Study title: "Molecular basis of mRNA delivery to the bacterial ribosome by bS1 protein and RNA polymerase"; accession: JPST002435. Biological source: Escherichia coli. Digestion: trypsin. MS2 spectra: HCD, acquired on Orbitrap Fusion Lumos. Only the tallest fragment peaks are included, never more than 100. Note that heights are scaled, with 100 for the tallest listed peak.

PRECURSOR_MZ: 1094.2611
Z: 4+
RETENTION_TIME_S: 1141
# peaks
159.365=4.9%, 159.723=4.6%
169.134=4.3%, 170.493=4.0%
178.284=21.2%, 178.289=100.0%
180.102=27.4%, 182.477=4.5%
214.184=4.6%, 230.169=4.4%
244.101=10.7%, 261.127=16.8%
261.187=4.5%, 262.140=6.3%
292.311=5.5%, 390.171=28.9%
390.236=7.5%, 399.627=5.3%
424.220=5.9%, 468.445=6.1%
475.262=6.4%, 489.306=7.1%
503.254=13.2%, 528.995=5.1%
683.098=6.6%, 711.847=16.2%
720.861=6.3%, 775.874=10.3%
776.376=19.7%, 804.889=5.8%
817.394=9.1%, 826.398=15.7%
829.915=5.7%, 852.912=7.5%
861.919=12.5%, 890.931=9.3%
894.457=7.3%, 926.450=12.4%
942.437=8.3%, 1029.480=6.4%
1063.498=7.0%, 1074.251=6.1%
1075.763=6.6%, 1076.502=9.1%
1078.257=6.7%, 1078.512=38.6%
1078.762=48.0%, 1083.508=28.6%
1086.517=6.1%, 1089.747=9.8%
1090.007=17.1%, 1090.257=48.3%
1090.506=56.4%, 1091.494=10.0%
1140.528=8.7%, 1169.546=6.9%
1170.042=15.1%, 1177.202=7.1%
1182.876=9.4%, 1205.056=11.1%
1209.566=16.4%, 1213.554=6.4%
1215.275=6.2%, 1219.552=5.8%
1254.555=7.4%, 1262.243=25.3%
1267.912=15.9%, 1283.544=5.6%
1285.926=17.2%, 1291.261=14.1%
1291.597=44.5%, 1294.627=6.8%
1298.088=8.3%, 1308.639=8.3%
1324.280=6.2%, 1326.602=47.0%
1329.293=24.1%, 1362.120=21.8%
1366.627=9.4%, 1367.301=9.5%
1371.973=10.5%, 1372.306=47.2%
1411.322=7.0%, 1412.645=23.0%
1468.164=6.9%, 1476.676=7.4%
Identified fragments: {"262.140": "y2", "390.236": "y3", "489.306": "y4", "894.457": "y7", "1209.566": "y10", "1308.639": "y11", "1090.506": "y19++", "1169.546": "y21++", "1205.056": "y22++", "1298.088": "y24++", "1326.602": "y25++", "1362.120": "y26++", "1412.645": "y27++", "1476.676": "y28++", "1291.261": "y36+++", "1371.973": "y38+++", "261.127": "b2", "390.171": "b3", "503.254": "b4", "1294.627": "b11", "711.847": "b12++", "775.874": "b13++", "826.398": "b14++", "861.919": "b15++", "1468.164": "y28-NH3++", "817.394": "b14-H2O++", "852.912": "b15-H2O++", "475.262": "a4", "1078.257": "precursor-CH4SO++++", "1090.007": "precursor-NH3++++", "1090.257": "precursor-NH3++++ isotope", "1170.042": "y21++ isotope", "1291.597": "y36+++ isotope", "1372.306": "y38+++ isotope"}
First choice: LM[Oxidation]EIAQQQHAQQQTAGADASANNAKDDDVVDAEFEEVKDK (90%)
Calculated monoisotopic mass: 4372.9990 Da
Mass error: +3.7 ppm
Backbone bonds with an ion: 18 of 39
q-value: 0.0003
Organism: Escherichia coli
Precursor neutral mass: 4373.015 Da